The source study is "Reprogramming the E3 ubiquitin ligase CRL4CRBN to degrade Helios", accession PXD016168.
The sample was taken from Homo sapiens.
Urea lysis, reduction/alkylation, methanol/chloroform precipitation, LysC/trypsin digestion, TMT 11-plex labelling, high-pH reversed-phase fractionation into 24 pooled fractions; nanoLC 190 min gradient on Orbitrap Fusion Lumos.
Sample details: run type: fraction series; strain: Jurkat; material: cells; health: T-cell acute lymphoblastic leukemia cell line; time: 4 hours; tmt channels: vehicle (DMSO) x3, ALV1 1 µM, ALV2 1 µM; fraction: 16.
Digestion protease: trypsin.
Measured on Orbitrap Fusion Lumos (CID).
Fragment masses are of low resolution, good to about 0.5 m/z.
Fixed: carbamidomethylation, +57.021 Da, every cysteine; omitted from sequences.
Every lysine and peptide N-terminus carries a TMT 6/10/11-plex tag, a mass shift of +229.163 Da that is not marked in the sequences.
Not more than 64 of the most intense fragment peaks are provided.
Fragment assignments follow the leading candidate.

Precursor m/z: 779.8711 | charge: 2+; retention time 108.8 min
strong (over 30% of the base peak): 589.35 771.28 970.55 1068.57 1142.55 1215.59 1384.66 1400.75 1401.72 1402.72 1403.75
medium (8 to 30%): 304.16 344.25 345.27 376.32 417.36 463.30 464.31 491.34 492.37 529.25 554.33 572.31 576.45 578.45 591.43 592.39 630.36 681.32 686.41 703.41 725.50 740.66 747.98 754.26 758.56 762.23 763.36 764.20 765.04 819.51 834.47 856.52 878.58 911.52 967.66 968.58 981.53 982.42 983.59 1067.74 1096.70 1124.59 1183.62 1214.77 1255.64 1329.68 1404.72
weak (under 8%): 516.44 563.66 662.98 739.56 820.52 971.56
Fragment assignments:
y2+ 304.16
y5+ 589.35
y6+ 703.41
y7+ 834.47
y8+ 981.53
y9+ 1068.57
y10+ 1215.59
b1+ 344.25
b2+ 491.34
b3+ 578.45
b4+ 725.50
b5+ 856.52
b6+ 970.55
b7+ 1067.74
b8+ 1124.59
b9+ 1255.64
b10+ 1384.66
y5-NH3+ 572.31
y6-NH3+ 686.41
a2+ 463.30
p-H2O++ 771.28
b6+ 13C 971.56
y8+ 13C 982.42
Match: NFSFMNPGMER
Chance of being right: 0.99
Competing matches: none in contention
Mods: only the fixed ones; Formula: C65[13C]4H104N17[15N]O19S2; Theoretical neutral mass: 1557.7271 Da; Bond coverage: 10 of 10; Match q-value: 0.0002; Protein's organism: Homo sapiens; Neutral mass: 1557.728 Da